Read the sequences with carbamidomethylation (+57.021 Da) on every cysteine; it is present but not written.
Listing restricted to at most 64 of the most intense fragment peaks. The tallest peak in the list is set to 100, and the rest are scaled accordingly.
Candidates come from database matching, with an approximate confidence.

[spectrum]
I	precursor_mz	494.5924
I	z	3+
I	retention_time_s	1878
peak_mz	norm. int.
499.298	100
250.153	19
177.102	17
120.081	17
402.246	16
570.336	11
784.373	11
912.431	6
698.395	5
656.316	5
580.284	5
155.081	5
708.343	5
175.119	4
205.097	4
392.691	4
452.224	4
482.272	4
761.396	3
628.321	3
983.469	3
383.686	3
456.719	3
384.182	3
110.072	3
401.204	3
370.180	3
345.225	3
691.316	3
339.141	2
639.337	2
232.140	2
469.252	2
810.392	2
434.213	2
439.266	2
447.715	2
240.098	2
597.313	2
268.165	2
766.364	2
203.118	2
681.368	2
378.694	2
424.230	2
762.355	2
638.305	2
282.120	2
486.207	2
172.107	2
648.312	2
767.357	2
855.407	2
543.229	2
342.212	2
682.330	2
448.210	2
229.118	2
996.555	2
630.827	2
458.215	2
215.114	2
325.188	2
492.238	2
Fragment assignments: 175.119 y1 | 232.140 y2 | 345.225 y3 | 402.246 y4 | 499.298 y5 | 250.153 y5^2+ | 570.336 y6 | 698.395 y7 | 996.555 y10 | 639.337 y13^2+ | 205.097 b2 | 486.207 b5 | 543.229 b6 | 656.316 b7 | 784.373 b8 | 392.691 b8^2+ | 912.431 b9 | 456.719 b9^2+ | 983.469 b10 | 492.238 b10^2+ | 215.114 y2-NH3 | 482.272 y5-NH3 | 681.368 y7-NH3 | 630.827 y13-NH3^2+ | 638.305 b7-H2O | 766.364 b8-H2O | 383.686 b8-H2O^2+ | 447.715 b9-H2O^2+ | 448.210 b9-NH3^2+ | 177.102 a2 | 458.215 a5 | 628.321 a7 | 155.081 int(PG) | 268.165 int(PGI) | 282.120 int(SGH) | 325.188 int(PGIG) | 339.141 int(SGHG) | 110.072 imm H | 120.081 imm F
Potential peptides:
1) GFSGHGLQQAPGIGR, 99%
Chemical formula: C64H100N22O19; Theoretical neutral mass: 1480.7535 Da; Mass error: +1.3 ppm; Explained intensity: 82%; Observed mass: 1480.755 Da; Order not fixed by the main ion series: G1-F2, S3-H5

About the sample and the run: Taxon: Homo sapiens. Acquired with HCD fragmentation.